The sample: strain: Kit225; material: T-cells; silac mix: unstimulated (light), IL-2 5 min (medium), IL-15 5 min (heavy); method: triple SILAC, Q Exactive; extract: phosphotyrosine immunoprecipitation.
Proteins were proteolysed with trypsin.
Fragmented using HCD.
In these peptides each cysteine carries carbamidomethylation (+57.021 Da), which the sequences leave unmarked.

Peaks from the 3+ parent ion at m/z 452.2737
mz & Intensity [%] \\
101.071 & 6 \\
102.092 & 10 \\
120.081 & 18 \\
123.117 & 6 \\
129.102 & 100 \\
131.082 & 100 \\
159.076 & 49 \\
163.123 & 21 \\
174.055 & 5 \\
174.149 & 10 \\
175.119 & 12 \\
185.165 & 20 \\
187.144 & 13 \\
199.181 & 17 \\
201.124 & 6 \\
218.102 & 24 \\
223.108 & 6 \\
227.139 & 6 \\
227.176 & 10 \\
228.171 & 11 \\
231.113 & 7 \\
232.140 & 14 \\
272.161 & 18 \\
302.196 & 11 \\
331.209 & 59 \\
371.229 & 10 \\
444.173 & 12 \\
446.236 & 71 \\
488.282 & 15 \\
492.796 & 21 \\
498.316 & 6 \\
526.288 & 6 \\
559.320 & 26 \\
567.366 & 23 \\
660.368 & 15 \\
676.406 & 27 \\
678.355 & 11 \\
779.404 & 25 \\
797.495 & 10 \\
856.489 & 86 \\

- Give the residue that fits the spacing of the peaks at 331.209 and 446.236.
  The difference is 115.027, which corresponds to asparagine (N) with deamidation, residue mass 115.027.

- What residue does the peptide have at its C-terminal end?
  R, that is, arginine.

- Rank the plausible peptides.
  1) SALVKPVTIN[Deamidated]VGR: 99%

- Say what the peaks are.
  131.082 = a2, 159.076 = b2, 175.119 = y1, 201.124 = internal-VT, 228.171 = internal-VK, 232.140 = y2, 272.161 = b3, 331.209 = y3, 371.229 = b4, 446.236 = y4, 492.796 = y9++, 526.288 = internal-PVTIN[Deamidated], 559.320 = y5, 660.368 = y6, 856.489 = y8

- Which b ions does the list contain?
  b2, b3 and b4.